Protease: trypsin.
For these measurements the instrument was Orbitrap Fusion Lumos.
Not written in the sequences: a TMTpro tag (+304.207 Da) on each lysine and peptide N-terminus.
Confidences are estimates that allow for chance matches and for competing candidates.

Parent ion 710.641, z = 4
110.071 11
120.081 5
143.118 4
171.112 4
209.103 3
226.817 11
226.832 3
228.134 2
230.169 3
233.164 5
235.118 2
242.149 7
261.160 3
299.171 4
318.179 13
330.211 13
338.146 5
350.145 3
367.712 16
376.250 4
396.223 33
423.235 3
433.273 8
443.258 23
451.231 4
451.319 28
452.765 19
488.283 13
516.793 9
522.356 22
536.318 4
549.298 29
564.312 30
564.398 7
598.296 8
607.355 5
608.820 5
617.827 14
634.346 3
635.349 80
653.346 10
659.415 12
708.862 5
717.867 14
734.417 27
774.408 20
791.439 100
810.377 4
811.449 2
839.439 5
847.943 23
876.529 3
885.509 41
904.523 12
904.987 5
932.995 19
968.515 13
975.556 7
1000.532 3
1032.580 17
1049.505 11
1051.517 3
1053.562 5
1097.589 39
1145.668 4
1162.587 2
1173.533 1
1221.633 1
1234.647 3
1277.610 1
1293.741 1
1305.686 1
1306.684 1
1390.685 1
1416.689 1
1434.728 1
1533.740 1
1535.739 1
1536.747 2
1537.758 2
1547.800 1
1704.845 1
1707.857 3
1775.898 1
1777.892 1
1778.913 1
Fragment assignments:
* 451.319 = y1
* 522.356 = y2
* 659.415 = y3
* 330.211 = y3^2
* 885.509 = y5
* 443.258 = y5^2
* 1000.532 = y6
* 1097.589 = y7
* 549.298 = y7^2
* 1234.647 = y8
* 617.827 = y8^2
* 1305.686 = y9
* 653.346 = y9^2
* 1434.728 = y10
* 717.867 = y10^2
* 1547.800 = y11
* 774.408 = y11^2
* 847.943 = y12^2
* 932.995 = y14^2
* 968.515 = y15^2
* 1053.562 = y17^2
* 376.250 = b1
* 433.273 = b2
* 564.312 = b3
* 635.349 = b4
* 734.417 = b5
* 791.439 = b6
* 904.523 = b7
* 975.556 = b8
* 1032.580 = b9
* 1145.668 = b10
* 608.820 = y8-18^2
* 708.862 = y10-18^2
* 536.318 = a3
* 607.355 = a4
* 876.529 = a7
* 143.118 = AV-28 internal
* 171.112 = AV internal
* 209.103 = AH internal
* 228.134 = AVG internal
* 233.164 = LF-28 internal
* 235.118 = HP internal
* 242.149 = GLA internal
* 261.160 = LF internal
* 299.171 = GLAG internal
* 318.179 = GLF internal
* 338.146 = EAH internal
* 350.145 = HPD internal
* 451.231 = IEAH internal
* 110.071 = imm(H)
* 120.081 = imm(F)
* 1306.684 = y9 13C
Best hit: AGMAVGLAGLFIEAHPDPEHAK
How sure: 99%
Calculated mass: 2838.5348 Da; Matched intensity: 80%; Bonds covered: 20 of 21; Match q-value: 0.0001; Precursor neutral mass: 2838.535 Da